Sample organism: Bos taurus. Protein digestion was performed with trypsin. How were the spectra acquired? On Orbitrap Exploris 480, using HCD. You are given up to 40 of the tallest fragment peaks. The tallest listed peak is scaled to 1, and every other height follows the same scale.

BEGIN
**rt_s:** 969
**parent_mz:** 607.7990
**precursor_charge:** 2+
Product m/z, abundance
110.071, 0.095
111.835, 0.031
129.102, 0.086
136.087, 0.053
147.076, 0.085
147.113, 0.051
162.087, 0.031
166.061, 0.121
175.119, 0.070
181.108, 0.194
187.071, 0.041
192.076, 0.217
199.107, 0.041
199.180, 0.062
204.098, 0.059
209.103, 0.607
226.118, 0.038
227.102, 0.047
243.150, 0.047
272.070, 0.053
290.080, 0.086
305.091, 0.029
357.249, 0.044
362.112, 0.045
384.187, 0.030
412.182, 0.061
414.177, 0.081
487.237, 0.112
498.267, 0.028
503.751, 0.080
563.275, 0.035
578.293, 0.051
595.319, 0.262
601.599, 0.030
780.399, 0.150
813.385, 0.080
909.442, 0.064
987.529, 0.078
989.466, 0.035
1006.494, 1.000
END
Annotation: y1 +R at 175.119, y4 +PPE at 498.267, y5 +P at 595.319, y7 +GQ at 780.399, y8 +E at 909.442, y9 +P at 1006.494, y9(2+) at 503.751, b2 +AH at 209.103, y3-NH3 at 384.187, y5-NH3 at 578.293, y9-NH3 at 989.466, y10-H2O(2+) at 563.275, a2 at 181.108, internal EG at 187.071, internal PE-CO at 199.107, internal QP at 226.118, internal PE at 227.102, internal PEGQ at 412.182, H immonium at 110.071
Candidate peptides:
#1 AHPEGQPPPER	0.99
Monoisotopic mass: 1213.5840 Da
Error: -0.4 ppm
Intensity explained: 66%
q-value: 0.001
Cleavage: one end was not made by the enzyme
Order not shown by the fragments: A1-H2, G5-Q6, P8-E10